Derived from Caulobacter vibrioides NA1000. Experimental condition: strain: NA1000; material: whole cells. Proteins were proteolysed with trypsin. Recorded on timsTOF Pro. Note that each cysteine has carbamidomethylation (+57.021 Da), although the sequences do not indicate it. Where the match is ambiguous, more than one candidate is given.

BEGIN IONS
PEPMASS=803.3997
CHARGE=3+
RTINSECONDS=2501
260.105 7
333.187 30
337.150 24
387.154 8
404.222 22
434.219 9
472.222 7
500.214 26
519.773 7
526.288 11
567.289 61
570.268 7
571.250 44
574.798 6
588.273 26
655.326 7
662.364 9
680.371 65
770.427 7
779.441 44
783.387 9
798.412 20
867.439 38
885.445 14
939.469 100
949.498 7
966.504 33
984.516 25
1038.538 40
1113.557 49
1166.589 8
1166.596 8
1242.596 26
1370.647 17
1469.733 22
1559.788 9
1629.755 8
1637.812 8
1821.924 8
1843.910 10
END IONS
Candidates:
1) QPQYAPLSVEEQVCVIYAGTR: 0.99
Theoretical neutral mass: 2407.1842 Da
Bond coverage: 13 of 20
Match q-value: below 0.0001
From protein: ATP synthase subunit alpha (atpA, B8H5I2)
Location: 431-451
Measured neutral mass: 2407.177 Da
Order not shown by the fragments: Q1-A5, P6-L7, G19-R21
Labelled peaks:
260.105: internal VC
333.187: y(3)
337.150: b(3)-NH3
404.222: y(4)
500.214: b(4)-NH3
519.773: y(9)(2+)
526.288: internal PLSVE
567.289: y(5)
570.268: b(5)-H2O
571.250: b(5)-NH3
574.798: y(10)-H2O(2+)
588.273: b(5)
655.326: internal PLSVEE
662.364: y(6)-H2O
680.371: y(6)
779.441: y(7)
798.412: b(7)
867.439: b(8)-H2O
885.445: b(8)
939.469: y(8)
966.504: b(9)-H2O
984.516: b(9)
1038.538: y(9)
1113.557: b(10)
1166.596: y(10)
1242.596: b(11)
1370.647: b(12)
1469.733: b(13)
1629.755: b(14)